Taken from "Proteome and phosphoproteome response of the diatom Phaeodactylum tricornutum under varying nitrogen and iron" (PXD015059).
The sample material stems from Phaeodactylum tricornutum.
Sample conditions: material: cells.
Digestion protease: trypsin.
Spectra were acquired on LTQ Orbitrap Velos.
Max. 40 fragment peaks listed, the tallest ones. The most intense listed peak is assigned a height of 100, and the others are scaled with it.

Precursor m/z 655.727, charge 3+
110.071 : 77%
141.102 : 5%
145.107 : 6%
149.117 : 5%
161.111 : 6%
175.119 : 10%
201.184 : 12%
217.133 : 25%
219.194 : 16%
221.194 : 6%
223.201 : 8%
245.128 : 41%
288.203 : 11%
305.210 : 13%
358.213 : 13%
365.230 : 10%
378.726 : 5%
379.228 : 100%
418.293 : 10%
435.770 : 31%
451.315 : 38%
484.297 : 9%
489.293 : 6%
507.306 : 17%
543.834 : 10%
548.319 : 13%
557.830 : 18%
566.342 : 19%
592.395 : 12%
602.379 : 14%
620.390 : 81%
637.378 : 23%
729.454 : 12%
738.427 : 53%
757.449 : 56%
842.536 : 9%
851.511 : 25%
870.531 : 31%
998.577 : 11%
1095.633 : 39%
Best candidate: [+304.2054]-TTIHLPFITADK[+304.2054] (very strong)
Modifications: an iTRAQ 8-plex tag on the N-terminus and an iTRAQ 8-plex tag on K12; Formula: C77[13C]14H149N21[15N]2O24; Theoretical neutral mass: 1964.1556 Da; Bond coverage: 10 of 11; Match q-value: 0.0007; Organism: Phaeodactylum tricornutum; Measured neutral mass: 1964.159 Da; Order not shown by the fragments: T1-T2
Marked peaks:
110.071 : 77% [immonium H]
141.102 : 5% [unassigned]
145.107 : 6% [unassigned]
149.117 : 5% [unassigned]
161.111 : 6% [unassigned]
175.119 : 10% [unassigned]
201.184 : 12% [unassigned]
217.133 : 25% [internal-PF-CO]
219.194 : 16% [unassigned]
221.194 : 6% [unassigned]
223.201 : 8% [unassigned]
245.128 : 41% [internal-PF]
288.203 : 11% [unassigned]
305.210 : 13% [tag ion]
358.213 : 13% [internal-LPF]
365.230 : 10% [unassigned]
378.726 : 5% [unassigned]
379.228 : 100% [b4^2]
418.293 : 10% [unassigned]
435.770 : 31% [b5^2]
451.315 : 38% [y1]
484.297 : 9% [b6^2]
489.293 : 6% [b2-H2O]
507.306 : 17% [b2]
543.834 : 10% [unassigned]
548.319 : 13% [y7^2]
557.830 : 18% [b7^2]
566.342 : 19% [y2]
592.395 : 12% [a3]
602.379 : 14% [b3-H2O]
620.390 : 81% [b3]
637.378 : 23% [y3]
729.454 : 12% [a4]
738.427 : 53% [y4]
757.449 : 56% [b4]
842.536 : 9% [a5]
851.511 : 25% [y5]
870.531 : 31% [b5]
998.577 : 11% [y6]
1095.633 : 39% [y7]